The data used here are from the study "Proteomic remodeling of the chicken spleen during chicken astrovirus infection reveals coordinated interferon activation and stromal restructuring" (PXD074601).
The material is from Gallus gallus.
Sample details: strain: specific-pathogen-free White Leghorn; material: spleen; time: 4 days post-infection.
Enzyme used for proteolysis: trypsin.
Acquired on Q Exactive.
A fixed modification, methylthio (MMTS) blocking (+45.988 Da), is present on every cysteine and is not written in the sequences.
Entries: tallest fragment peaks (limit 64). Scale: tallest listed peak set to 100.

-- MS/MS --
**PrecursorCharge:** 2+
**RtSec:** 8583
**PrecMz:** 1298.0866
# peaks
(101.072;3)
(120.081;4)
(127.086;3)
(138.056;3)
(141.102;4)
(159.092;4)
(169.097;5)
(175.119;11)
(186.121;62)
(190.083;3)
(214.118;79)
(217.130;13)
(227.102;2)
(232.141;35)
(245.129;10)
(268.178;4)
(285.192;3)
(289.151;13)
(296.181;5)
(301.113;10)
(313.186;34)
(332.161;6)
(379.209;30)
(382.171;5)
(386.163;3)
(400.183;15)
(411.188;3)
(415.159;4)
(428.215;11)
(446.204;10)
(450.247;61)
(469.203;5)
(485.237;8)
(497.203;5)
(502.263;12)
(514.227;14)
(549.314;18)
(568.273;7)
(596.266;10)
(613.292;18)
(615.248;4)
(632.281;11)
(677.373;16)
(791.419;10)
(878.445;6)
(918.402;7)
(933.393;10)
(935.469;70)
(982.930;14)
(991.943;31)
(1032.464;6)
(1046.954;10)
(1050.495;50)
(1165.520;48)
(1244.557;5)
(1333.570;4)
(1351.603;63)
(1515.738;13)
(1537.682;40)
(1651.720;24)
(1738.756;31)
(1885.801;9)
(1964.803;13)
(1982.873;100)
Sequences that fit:
- NVVDGQPFSNWWDN[Deamidated]GSNQVAFGR [0.99]
Mods: deamidation on N14 | Monoisotopic mass: 2594.1575 Da | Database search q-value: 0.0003 | Observed mass: 2594.159 Da
Peaks accounted for: 101.072 imm. Q | 120.081 imm. F | 159.092 imm. W | 175.119 y1+ | 186.121 a2+ | 214.118 b2+ | 232.141 y2+ | 245.129 int PF | 285.192 a3+ | 301.113 int DGQ | 313.186 b3+ | 332.161 int PFS | 379.209 y3+ | 400.183 int VDGQ | 411.188 b4-NH3+ | 428.215 b4+ | 446.204 int PFSN | 450.247 y4+ | 485.237 b5+ | 549.314 y5+ | 596.266 b6-NH3+ | 613.292 b6+ | 632.281 int PFSNW | 677.373 y6+ | 791.419 y7+ | 878.445 y8+ | 935.469 y9+ | 982.930 y17-H2O++ | 991.943 y17++ | 1050.495 y10+ | 1165.520 y11+ | 1244.557 b11+ | 1351.603 y12+ | 1537.682 y13+ | 1651.720 y14+ | 1738.756 y15+ | 1982.873 y17+